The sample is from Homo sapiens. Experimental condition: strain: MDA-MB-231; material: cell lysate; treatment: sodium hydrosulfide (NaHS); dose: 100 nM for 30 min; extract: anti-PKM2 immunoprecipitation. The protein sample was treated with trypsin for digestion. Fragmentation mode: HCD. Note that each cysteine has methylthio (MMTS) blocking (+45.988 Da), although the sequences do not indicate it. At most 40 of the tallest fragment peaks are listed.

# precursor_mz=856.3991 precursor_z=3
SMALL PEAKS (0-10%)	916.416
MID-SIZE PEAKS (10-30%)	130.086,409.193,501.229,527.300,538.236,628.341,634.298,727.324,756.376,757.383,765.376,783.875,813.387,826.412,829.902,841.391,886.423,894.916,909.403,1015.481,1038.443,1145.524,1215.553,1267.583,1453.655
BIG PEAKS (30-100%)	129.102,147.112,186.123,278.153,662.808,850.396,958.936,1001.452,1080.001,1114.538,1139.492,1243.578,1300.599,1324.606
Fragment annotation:
y1 +K	147.112
y2 +M	278.153
y3 +M	409.193
y4 +E	538.236
y7 +EEI	909.403
y8 +E	1038.443
y9 +T	1139.492
y10 +K	1267.583
y10++	634.298
y11 +G	1324.606
y11++	662.808
y12 +E	1453.655
y12++	727.324
y13++ +L	783.875
y14++ +D	841.391
y20+++	813.387
b5	628.341
b6 +E	757.383
b7 +E	886.423
b8 +D	1001.452
b8++	501.229
b9 +L	1114.538
b10 +E	1243.578
b11 +G	1300.599
b13++ +KT	765.376
b14++ +E	829.902
b16++ +EE	958.936
b17++ +I	1015.481
b18++ +E	1080.001
b19++ +M	1145.524
y1-H2O	129.102
y1-NH3	130.086
b13-H2O++	756.376
p-H2O+++	850.396
int GK	186.123
Likeliest peptide: ERQITEEDLEGKTEEEIEMMK
Probability: 99%
Chemical formula: C105H175N27O43S2; Theoretical neutral mass: 2566.1778 Da; Intensity explained: 95%; Cleavages seen: 16 of 20; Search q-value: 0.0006; Neutral mass: 2566.175 Da